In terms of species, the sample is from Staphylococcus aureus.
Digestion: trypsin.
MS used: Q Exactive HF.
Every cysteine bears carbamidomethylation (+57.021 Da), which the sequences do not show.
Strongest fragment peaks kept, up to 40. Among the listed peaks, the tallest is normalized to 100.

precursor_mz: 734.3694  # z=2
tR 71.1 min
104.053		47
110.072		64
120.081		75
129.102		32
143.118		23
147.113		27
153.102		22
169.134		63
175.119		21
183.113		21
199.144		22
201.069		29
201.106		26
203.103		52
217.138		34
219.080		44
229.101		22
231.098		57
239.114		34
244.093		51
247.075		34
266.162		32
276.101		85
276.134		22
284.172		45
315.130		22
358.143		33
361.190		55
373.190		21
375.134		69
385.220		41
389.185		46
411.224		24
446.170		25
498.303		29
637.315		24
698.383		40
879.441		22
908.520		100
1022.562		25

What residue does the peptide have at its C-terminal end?
Lysine, symbol K.

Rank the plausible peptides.
1. MDQANPLAELTHK: 99%

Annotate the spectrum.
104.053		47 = immonium M
110.072		64 = immonium H
120.081		75 = unassigned
129.102		32 = y1-H2O
143.118		23 = unassigned
147.113		27 = y1
153.102		22 = unassigned
169.134		63 = unassigned
175.119		21 = unassigned
183.113		21 = unassigned
199.144		22 = unassigned
201.069		29 = unassigned
201.106		26 = unassigned
203.103		52 = unassigned
217.138		34 = unassigned
219.080		44 = a2
229.101		22 = unassigned
231.098		57 = unassigned
239.114		34 = unassigned
244.093		51 = unassigned
247.075		34 = b2
266.162		32 = y2-H2O
276.101		85 = unassigned
276.134		22 = unassigned
284.172		45 = y2
315.130		22 = internal-DQA
358.143		33 = unassigned
361.190		55 = unassigned
373.190		21 = unassigned
375.134		69 = b3
385.220		41 = y3
389.185		46 = unassigned
411.224		24 = internal-PLAE
446.170		25 = b4
498.303		29 = y4
637.315		24 = unassigned
698.383		40 = y6
879.441		22 = unassigned
908.520		100 = y8
1022.562		25 = y9